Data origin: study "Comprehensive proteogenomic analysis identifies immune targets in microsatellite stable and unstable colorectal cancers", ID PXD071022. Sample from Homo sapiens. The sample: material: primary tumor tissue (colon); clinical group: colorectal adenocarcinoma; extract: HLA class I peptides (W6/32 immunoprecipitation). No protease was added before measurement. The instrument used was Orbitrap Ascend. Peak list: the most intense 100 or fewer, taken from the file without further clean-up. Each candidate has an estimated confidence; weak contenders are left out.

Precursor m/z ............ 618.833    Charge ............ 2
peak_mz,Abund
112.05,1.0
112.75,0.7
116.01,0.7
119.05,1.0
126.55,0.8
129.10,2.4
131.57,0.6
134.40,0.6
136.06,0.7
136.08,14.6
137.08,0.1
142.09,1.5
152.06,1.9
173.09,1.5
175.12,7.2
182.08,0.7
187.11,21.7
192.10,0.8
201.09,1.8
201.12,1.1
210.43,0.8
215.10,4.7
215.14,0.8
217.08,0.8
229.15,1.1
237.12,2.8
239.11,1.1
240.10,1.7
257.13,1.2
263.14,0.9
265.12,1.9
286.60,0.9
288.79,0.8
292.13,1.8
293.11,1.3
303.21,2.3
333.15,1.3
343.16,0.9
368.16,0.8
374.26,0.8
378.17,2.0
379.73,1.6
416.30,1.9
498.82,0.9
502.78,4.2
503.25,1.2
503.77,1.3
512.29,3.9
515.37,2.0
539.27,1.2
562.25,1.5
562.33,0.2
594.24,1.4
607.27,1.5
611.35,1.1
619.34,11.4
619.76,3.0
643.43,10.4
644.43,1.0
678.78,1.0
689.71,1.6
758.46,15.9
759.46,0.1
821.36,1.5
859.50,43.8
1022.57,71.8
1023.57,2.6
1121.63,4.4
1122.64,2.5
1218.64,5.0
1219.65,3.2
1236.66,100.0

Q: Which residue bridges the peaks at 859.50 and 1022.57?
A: The step is 163.07; tyrosine (Y) has residue mass 163.06 and matches it.

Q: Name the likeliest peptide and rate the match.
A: DVYTDQVIKR
Confidence: 99%

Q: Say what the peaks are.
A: 175.12 is y1 +R, 303.21 is y2 +K, 416.30 is y3 +I, 515.37 is y4 +V, 643.43 is y5 +Q, 758.46 is y6 +D, 379.73 is y6++, 859.50 is y7 +T, 1022.57 is y8 +Y, 1121.63 is y9 +V, 215.10 is b2 +DV, 378.17 is b3 +Y, 594.24 is b5 +TD, 821.36 is b7 +QV, 502.78 is y8-H2O++, 187.11 is a2, 1236.66 is p, 217.08 is internal TD, 237.12 is internal YT-CO, 263.14 is internal VY, 265.12 is internal YT, 343.16 is internal DQV, 136.08 is immonium Y, 137.08 is immonium Y iso1, 644.43 is y5 iso1, 759.46 is y6 iso1, 1023.57 is y8 iso1, 1122.64 is y9 iso1

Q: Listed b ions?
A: b2, b3, b5 and b7.

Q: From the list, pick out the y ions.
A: y1, y2, y3, y4, y5, y6, y7, y8 and y9.

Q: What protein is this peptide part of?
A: Integrator complex subunit 8 (INTS8, Q75QN2), residues 874 to 883.